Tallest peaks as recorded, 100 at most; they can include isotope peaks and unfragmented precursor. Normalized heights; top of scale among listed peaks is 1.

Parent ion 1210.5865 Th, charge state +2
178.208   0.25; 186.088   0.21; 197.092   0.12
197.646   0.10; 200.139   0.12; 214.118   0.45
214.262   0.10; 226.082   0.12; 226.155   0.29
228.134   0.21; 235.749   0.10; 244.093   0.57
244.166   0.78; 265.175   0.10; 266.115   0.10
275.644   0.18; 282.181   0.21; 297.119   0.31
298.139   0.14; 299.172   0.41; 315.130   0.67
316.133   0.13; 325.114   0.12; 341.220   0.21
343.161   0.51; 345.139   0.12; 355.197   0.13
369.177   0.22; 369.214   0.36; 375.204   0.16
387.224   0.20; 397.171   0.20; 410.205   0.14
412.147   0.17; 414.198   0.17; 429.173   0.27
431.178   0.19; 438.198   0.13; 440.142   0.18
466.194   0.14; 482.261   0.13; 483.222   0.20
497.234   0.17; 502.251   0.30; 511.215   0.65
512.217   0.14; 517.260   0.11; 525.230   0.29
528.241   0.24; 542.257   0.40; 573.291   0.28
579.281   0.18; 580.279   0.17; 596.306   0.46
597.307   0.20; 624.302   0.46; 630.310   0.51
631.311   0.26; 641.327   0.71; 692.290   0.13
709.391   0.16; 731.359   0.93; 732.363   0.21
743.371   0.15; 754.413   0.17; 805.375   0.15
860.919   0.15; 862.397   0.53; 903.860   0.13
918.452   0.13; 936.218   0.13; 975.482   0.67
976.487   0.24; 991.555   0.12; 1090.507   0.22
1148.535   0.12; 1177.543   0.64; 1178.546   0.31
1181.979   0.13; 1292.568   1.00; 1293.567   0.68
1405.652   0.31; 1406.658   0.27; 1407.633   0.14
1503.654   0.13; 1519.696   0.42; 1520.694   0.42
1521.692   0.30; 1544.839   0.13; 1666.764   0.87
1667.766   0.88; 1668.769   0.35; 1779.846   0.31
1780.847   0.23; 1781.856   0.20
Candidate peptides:
1. VNEANLIFNIDSDLMTGADE(+14.02)PK (prob. 0.90)
Mods: methylation on E20 | Molecular formula: C104H166N26O38S | Calculated monoisotopic mass: 2419.1577 Da | Error: +0.3 ppm | Share of listed intensity explained: 75% | Cleavages seen: 19 of 21 | From protein: Hypothetical lipoprotein (Fjoh_0823, A5FLQ8) | Protein positions: 377-398 | Measured neutral mass: 2419.158 Da | Order not shown by the fragments: V1-N2, P21-K22
Matched peaks: y(2) (244.166), y(3) (387.224), y(4) (502.251), y(5) (573.291), y(6) (630.310), y(7) (731.359), y(8) (862.397), y(9) (975.482), y(10) (1090.507), y(11) (1177.543), y(12) (1292.568), y(13) (1405.652), y(14) (1519.696), y(15) (1666.764), y(16) (1779.846), b(2) (214.118), b(3) (343.161), b(4) (414.198), b(5) (528.241), b(6) (641.327), b(7) (754.413), y(2)-H2O (226.155), y(3)-H2O (369.214), b(2)-NH3 (197.092), b(4)-NH3 (397.171), b(5)-NH3 (511.215), b(6)-NH3 (624.302), internal AN (186.088), internal NL-CO (200.139), internal NE-H2O (226.082), internal NL (228.134), internal NE (244.093), internal NEA-H2O (297.119), internal ANL (299.172), internal NEA (315.130), internal NLI (341.220), internal TGAD (345.139), internal IFN (375.204), internal NEAN (429.173), internal IDSD (431.178), internal NEA iso1 (316.133), b(5)-NH3 iso1 (512.217), y(6) iso1 (631.311), y(7) iso1 (732.363), y(9) iso1 (976.487), y(11) iso1 (1178.546), y(12) iso1 (1293.567), y(13) iso1 (1406.658), y(14) iso1 (1520.694), y(14) iso2 (1521.692), y(15) iso1 (1667.766), y(15) iso2 (1668.769), y(16) iso1 (1780.847), y(16) iso2 (1781.856)

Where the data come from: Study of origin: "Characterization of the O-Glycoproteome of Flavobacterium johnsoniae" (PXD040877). Organism(s): Flavobacterium johnsoniae UW101. Sample conditions: strain: UW101; extract: SDS-PAGE gel bands, trypsin digest. Protein digestion was performed with trypsin. MS used: Orbitrap Fusion Lumos.